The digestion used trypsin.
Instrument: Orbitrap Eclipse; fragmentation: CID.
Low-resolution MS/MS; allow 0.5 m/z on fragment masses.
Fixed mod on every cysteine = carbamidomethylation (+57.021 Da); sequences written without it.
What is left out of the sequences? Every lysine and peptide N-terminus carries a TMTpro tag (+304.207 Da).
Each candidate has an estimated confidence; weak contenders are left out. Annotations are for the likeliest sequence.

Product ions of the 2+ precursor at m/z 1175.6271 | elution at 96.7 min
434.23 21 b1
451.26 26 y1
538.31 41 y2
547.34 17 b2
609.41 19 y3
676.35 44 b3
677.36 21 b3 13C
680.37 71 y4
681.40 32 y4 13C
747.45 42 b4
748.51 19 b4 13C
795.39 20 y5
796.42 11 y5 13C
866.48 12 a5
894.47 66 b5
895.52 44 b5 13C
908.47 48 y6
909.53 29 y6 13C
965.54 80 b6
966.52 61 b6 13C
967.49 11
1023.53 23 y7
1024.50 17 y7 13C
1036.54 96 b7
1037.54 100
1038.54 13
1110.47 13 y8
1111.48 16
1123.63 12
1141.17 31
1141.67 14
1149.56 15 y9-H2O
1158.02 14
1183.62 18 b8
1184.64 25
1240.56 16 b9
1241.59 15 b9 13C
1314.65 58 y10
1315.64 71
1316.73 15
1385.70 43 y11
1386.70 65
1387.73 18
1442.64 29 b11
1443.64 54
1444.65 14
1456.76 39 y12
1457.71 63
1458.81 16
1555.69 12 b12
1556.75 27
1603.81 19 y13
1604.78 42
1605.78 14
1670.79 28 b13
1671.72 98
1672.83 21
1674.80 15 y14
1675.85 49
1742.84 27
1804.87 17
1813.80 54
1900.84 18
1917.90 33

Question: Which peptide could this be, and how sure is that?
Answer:
1. ELEAFAAFGSDLDAASK, probability 0.99

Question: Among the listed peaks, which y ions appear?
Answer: y1, y2, y3, y4, y5, y6, y7, y8, y10, y11, y12, y13 and y14.